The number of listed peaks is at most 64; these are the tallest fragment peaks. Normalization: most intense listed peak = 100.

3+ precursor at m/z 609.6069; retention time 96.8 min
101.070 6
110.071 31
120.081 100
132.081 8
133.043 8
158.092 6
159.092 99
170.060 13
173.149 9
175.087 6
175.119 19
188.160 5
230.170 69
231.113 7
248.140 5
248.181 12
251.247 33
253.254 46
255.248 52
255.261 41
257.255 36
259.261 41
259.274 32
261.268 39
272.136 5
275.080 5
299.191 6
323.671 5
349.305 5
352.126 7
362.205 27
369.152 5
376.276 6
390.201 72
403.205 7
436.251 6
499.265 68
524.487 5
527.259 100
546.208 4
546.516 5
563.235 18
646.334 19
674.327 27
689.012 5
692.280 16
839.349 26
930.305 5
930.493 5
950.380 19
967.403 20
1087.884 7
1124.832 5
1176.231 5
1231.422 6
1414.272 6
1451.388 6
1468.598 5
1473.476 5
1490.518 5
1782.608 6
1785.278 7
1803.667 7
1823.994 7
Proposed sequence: [TMT6plex]-C[Carbamidomethyl]HFWQFEC[Carbamidomethyl]NNR
Estimated confidence: confident
PTMs: a TMT 6/10/11-plex tag on the N-terminus, carbamidomethylation on C1 and carbamidomethylation on C8 | Precursor error: +0.5 ppm | Bond coverage: 9 of 10 | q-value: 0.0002
Fragment matches:
ion	m/z
y1	175.119
y3	403.205
y4	563.235
y5	692.280
y6	839.349
y7	967.403
b1	390.201
b2	527.259
b3	674.327
y1-NH3	158.092
y2-NH3	272.136
y4-NH3	546.208
y7-NH3	950.380
a1	362.205
a2	499.265
a3	646.334
internal-C[Carbamidomethyl]N	275.080
Imm-Q	101.070
Imm-H	110.071
Imm-F	120.081
Imm-C(cam)	133.043
Imm-W	159.092
tag ion	230.170

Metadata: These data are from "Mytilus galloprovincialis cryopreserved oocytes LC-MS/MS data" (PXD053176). The sample was prepared from Mytilus galloprovincialis. Conditions of this sample: material: oocytes; multiplexed conditions: seawater control, DMSO 1.5 M, ethylene glycol 1.5 M, each cryoprotectant with flash freezing or monitored slow freezing; fraction: 6. The protease used was trypsin. For these measurements the instrument was LTQ Orbitrap Elite.